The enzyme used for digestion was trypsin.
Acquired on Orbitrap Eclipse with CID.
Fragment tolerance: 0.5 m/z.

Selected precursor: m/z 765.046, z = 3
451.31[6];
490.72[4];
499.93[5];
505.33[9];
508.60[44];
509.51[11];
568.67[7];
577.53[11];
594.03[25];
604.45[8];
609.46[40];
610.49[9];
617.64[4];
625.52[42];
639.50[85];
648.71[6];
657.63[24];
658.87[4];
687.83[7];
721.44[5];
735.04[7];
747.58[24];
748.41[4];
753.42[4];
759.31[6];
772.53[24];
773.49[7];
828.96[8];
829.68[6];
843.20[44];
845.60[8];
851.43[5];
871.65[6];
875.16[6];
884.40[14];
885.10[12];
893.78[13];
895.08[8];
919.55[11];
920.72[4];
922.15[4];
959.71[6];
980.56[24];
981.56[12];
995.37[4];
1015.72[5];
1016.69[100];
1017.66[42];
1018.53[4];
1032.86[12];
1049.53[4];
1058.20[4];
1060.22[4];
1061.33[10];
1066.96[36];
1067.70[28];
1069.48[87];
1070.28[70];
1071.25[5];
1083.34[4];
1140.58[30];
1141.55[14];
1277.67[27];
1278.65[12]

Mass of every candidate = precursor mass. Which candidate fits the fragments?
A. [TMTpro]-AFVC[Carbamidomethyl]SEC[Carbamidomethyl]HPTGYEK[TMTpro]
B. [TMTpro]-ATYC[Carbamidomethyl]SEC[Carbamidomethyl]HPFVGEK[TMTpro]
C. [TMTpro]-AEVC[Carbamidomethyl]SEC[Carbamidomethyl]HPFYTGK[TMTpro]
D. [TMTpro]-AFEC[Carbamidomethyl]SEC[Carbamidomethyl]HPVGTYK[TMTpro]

Option C. Count the b and y ions that match: 7 for A, 11 for B, 23 for C and 5 for D.

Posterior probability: 0.99
Peak identities: {"y6": 1016.69, "b8++": 639.50, "y2": 508.60, "b11++": 843.20, "y6 M+1": 1017.66, "y3": 609.46, "b7": 1140.58, "b8": 1277.67, "b6": 980.56, "y4": 772.53, "y8++": 657.63, "b7 M+1": 1141.55, "b12-H2O++": 884.40, "b12++": 893.78, "b8 M+1": 1278.65, "b6 M+1": 981.56, "y2 M+1": 509.51, "y5": 919.55, "y7++": 577.53, "b2": 505.33, "y3 M+1": 610.49, "b3": 604.45, "y11++": 845.60, "y12++": 895.08, "y4 M+1": 773.49, "b9++": 687.83, "y13++": 959.71, "y1": 451.31, "b5": 851.43, "y5 M+1": 920.72, "b13++": 922.15}